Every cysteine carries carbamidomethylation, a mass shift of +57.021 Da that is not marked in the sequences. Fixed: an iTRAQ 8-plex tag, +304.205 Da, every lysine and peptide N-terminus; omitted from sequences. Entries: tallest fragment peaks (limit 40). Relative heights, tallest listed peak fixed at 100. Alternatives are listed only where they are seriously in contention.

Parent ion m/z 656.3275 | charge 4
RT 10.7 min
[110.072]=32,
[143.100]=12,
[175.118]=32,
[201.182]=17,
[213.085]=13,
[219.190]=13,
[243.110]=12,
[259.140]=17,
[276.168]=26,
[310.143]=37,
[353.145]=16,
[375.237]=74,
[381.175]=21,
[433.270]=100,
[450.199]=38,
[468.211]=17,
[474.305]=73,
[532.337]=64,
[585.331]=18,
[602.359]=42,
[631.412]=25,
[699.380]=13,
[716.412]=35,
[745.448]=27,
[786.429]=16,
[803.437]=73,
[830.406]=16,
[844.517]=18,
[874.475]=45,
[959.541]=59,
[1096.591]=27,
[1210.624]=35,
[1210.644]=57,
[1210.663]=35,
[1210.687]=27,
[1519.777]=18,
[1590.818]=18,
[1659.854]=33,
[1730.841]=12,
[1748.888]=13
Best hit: QVVNVDHNPPDASAASNQVVTR (prob. 99%)
Modified residues: only the fixed ones
Theoretical neutral mass: 2621.3464 Da
Precursor mass error: -25.0 ppm
Matched intensity: 82%
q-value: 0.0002
Measured neutral mass: 2621.281 Da
Labelled peaks: 175.118 = y1+ +R | 276.168 = y2+ +T | 375.237 = y3+ +V | 474.305 = y4+ +V | 602.359 = y5+ +Q | 716.412 = y6+ +N | 803.437 = y7+ +S | 874.475 = y8+ +A | 433.270 = b1+ +Q | 532.337 = b2+ +V | 631.412 = b3+ +V | 745.448 = b4+ +N | 844.517 = b5+ +V | 959.541 = b6+ +D | 1096.591 = b7+ +H | 1210.644 = b8+ +N | 1519.777 = b11+ +PPD | 1590.818 = b12+ +A | 1748.888 = b14+ +SA | 259.140 = y2-NH3+ | 585.331 = y5-NH3+ | 699.380 = y6-NH3+ | 1659.854 = b13-H2O+ | 213.085 = internal PD | 243.110 = internal NQ | 310.143 = internal PPD | 381.175 = internal PPDA | 468.211 = internal PPDAS | 110.072 = Imm-H

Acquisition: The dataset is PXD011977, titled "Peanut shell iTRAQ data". Derived from Arachis hypogaea. The sample: run type: fraction series; material: shell; extract: high-pH reversed-phase peptide fraction; itraq channels: mixed treatment conditions. Proteolysis was carried out with trypsin. Acquisition instrument: TripleTOF 5600.